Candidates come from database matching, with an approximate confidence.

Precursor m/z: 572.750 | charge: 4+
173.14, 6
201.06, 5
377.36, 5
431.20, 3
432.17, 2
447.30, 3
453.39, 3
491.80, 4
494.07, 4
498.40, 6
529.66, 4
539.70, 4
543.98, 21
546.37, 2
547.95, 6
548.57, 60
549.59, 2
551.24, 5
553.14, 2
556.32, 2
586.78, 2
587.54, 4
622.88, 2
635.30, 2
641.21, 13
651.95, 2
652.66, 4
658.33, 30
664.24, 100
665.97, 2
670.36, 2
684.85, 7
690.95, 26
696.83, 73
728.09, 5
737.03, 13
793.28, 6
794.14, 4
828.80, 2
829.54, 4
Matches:
#1 SLS(+79.97)YTAIDLDHHHGDDHFK	60%
#2 SLSY(+79.97)TAIDLDHHHGDDHFK	15%
#3 S(+79.97)LSYTAIDLDHHHGDDHFK	10%
#4 SLSYT(+79.97)AIDLDHHHGDDHFK	10%
Measured neutral mass: 2286.971 Da
Fragment annotation (best match): [(664.24, "y17-H3PO4^3"), (696.83, "y17^3"), (548.57, "precursor-H3PO4^4"), (690.95, "y17-H2O^3 or y17-NH3^3"), (641.21, "y16^3"), (737.03, "y12^2 or b13-H3PO4^2"), (173.14, "a2"), (793.28, "y13^2"), (201.06, "b2"), (431.20, "y3"), (546.37, "y4")]

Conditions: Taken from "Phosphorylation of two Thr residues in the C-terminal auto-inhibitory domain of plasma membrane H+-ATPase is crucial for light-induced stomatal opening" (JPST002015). Sample: Arabidopsis thaliana. Conditions of this sample: material: guard cell protoplasts; extract: phosphopeptides (HAMMOC enrichment). Protease for the digest: trypsin. The data come from LTQ Orbitrap. Expect fragment mass errors of up to 0.5 m/z.